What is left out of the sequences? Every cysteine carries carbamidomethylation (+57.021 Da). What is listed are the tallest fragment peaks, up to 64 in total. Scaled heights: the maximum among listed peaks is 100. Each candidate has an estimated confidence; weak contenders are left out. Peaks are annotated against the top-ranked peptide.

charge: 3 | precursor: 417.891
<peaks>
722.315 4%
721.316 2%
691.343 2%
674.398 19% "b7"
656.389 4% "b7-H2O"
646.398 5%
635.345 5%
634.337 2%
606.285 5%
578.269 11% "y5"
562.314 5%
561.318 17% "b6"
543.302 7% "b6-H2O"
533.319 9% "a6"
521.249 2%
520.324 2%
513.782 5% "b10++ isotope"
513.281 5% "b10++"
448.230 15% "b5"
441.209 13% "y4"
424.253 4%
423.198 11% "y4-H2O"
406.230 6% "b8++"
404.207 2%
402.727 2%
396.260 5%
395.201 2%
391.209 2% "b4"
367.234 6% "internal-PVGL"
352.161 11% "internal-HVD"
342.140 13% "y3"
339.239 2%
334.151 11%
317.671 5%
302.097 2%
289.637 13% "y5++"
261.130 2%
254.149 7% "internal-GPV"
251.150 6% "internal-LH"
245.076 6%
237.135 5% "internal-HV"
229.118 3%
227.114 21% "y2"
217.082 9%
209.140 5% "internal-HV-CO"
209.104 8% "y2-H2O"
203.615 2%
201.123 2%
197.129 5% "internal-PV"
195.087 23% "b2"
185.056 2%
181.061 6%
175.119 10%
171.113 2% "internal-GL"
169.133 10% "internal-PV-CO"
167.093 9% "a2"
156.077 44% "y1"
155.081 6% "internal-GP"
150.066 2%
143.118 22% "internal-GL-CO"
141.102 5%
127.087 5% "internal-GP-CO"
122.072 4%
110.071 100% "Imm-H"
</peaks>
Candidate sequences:
#1 HGPVGLLHVDAH 99%
Formula: C56H86N18O15
Bond coverage: 9 of 11
Taxon: Homo sapiens
Neutral mass: 1250.651 Da
Order taken from the database: H1-G2, P3-V4

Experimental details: The sample comes from Homo sapiens. These are HCD spectra.